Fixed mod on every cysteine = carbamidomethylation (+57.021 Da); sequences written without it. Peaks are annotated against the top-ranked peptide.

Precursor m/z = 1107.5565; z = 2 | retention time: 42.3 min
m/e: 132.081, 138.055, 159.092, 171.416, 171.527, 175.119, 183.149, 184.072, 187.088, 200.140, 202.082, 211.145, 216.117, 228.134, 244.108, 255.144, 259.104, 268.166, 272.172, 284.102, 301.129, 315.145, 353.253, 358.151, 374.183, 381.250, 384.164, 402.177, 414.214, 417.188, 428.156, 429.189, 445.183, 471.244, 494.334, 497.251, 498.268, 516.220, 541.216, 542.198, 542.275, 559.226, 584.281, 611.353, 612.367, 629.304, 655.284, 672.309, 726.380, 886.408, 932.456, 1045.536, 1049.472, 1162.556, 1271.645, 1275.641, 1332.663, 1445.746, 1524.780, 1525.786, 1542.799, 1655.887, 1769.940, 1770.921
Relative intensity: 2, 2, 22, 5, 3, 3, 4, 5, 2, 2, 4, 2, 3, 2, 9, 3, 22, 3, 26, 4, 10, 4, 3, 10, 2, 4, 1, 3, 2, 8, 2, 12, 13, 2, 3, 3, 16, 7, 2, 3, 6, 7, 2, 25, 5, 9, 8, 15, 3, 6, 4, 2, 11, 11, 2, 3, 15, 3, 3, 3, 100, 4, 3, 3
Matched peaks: y1 175.12, y2 272.17, y4 498.27, y5 611.35, y6 726.38, y7 886.41, y8 1049.47, y9 1162.56, y10 1275.64, y11 1332.66, y12 1445.75, y13 1542.80, y14 1655.89, y15 1769.94, b2 202.08, b3 259.10, b4 445.18, b5 559.23, b6 672.31, y2-NH3 255.14, y13-H2O 1524.78, y13-NH3 1525.79, b2-H2O 184.07, b5-H2O 541.22, b5-NH3 542.20, b6-NH3 655.28, a4 417.19, int IP-CO 183.15, int NI-CO 200.14, int IP 211.15, int NI 228.13, int GW 244.11, int PIG 268.17, int WN 301.13, int AGW 315.15, int GWN 358.15, int IPIG 381.25, int WNI 414.21, int AGWN 429.19, int PIGLL 494.33, imm(W) 159.09
Plausible peptides:
#1 [Carbamyl]-SAGWNIPIGLLYCDLPEPR [0.85]
Theoretical neutral mass: 2213.0939 Da; Bond coverage: 16 of 18; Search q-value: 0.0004; Protein match: Serotransferrin (TF, P02787); Location: 144-162; Species: Homo sapiens

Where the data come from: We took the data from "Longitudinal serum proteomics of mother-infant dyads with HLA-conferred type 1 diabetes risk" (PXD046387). Sample organism: Homo sapiens. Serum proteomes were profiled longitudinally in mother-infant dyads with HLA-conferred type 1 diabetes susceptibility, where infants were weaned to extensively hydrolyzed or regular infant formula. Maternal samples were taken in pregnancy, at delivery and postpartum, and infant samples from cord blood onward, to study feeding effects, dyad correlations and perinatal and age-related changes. Sample details: material: serum; clinical group: HLA-conferred type 1 diabetes risk. Peptides were produced with trypsin as the protease. Tandem mass spectra were obtained on Q Exactive HF by means of HCD fragmentation.